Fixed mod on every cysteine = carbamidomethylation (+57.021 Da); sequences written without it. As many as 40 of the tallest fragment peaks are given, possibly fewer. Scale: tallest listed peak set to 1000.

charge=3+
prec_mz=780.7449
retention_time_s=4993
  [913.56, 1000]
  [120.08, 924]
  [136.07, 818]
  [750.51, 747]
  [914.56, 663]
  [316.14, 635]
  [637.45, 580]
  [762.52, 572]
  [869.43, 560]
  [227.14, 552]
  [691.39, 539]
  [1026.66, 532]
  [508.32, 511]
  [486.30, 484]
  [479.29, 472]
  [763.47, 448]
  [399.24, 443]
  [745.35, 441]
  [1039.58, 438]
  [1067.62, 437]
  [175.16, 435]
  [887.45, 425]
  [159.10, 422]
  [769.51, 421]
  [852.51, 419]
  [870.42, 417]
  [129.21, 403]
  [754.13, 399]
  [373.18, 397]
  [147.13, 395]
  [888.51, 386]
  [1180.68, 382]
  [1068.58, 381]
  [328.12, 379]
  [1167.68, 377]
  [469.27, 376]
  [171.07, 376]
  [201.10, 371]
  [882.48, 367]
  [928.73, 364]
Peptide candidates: {"AVVGEEALTSEDLLYLEFLTK": "90%"}
Mods: none | Molecular formula: C107H170N22O36 | Theoretical neutral mass: 2339.2148 Da | Matched intensity: 40% | Backbone bonds with an ion: 8 of 20 | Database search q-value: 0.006 | From protein: Vacuolar proton pump subunit B (A0A913X813) | Location: 443-463 | Organism: Exaiptasia diaphana | Observed mass: 2339.213 Da | Residues whose order the peaks leave open: A1-L8, T9-S10, E11-L13, F18-T20
Peak labels:
147.13 → y1
508.32 → y4
637.45 → y5
750.51 → y6
913.56 → y7
1026.66 → y8
769.51 → b8
479.29 → b10^2+
129.21 → y1-H2O
852.51 → b16^2+ or b9-H2O
120.08 → imm. F
136.07 → imm. Y
914.56 → y7 13C

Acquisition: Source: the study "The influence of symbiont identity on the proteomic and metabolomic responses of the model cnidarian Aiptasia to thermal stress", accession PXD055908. Organism(s): Exaiptasia diaphana. Conditions of this sample: material: host tissue fraction (symbionts removed). The protease used was trypsin. Acquisition details: instrument Orbitrap Fusion Lumos, fragmentation HCD. Expect fragment mass errors of up to 0.5 m/z.